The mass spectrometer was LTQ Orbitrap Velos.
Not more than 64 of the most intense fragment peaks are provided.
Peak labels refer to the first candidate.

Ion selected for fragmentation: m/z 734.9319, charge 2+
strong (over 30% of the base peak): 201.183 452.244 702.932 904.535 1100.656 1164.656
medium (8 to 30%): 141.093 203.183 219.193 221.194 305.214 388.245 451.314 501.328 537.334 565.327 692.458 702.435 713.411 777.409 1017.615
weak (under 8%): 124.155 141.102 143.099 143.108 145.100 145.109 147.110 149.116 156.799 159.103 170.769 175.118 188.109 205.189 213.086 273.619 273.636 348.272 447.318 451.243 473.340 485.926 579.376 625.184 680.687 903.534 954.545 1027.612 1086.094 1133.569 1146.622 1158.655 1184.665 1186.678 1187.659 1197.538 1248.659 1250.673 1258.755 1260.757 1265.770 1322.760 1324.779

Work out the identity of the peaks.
{"305.21": "cleaved tag", "451.31": "y1", "452.24": "b1", "501.33": "b2-CH4SO", "537.33": "a2", "565.33": "b2", "579.38": "y2", "692.46": "y3", "702.93": "precursor-CH4SO++", "713.41": "b4-CH4SO", "777.41": "b4", "904.54": "y5", "954.55": "b6-CH4SO", "1017.62": "y6"}

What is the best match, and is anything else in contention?
[+304.2054]-M[+15.9949]IPDLQK[+304.2054]
Assignment confidence: 99%

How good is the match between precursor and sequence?
The deviation from the calculated m/z of 734.9363 is -6.0 ppm.

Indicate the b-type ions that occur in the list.
b1, b2 and b4.